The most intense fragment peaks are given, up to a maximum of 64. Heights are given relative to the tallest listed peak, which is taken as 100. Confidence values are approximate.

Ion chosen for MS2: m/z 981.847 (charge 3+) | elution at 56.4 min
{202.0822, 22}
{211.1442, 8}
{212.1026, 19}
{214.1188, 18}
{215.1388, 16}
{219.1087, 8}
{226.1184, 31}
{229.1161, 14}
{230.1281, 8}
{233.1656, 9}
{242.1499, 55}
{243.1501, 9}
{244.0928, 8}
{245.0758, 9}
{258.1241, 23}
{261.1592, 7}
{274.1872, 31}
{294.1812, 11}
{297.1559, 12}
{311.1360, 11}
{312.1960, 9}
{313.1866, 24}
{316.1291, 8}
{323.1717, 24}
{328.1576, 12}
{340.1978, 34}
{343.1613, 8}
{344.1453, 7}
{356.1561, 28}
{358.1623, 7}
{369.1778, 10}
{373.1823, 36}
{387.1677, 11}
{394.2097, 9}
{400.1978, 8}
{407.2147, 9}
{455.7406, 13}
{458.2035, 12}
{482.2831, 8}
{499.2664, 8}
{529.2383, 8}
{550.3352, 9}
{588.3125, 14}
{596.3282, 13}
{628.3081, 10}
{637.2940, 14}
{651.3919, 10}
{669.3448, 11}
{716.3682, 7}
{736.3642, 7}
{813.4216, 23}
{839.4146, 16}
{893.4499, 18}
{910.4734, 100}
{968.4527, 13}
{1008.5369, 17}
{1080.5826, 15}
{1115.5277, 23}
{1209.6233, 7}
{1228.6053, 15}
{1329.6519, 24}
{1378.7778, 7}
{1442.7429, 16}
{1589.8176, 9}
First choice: AAVAWEPNKPLTIEDVEVAPPQANEVR 90%
Elemental formula: C131H207N35O42
Cleavages seen: 11 of 26
Order not fixed by the main ion series: A1-V3, P7-V16, V18-A19, A23-E25, V26-R27
Peak annotations:
242.15  b3
274.19  y2
297.16  internal PQA
313.19  b4
323.17  internal PPQ
340.20  internal PNK
343.16  internal NEV
344.15  internal EDV
358.16  internal IED
387.17  internal AWE
394.21  internal APPQ
407.21  y7 2+
455.74  y8 2+
499.27  b5
550.34  internal PNKPL
588.31  y5
628.31  b6
637.29  internal PPQANE
669.34  internal PLTIED
716.37  y6
813.42  y7
893.45  y8-NH3
910.47  y8
1080.58  y10
1209.62  y11

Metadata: Peptides were produced with trypsin as the protease. Precursors were fragmented using HCD.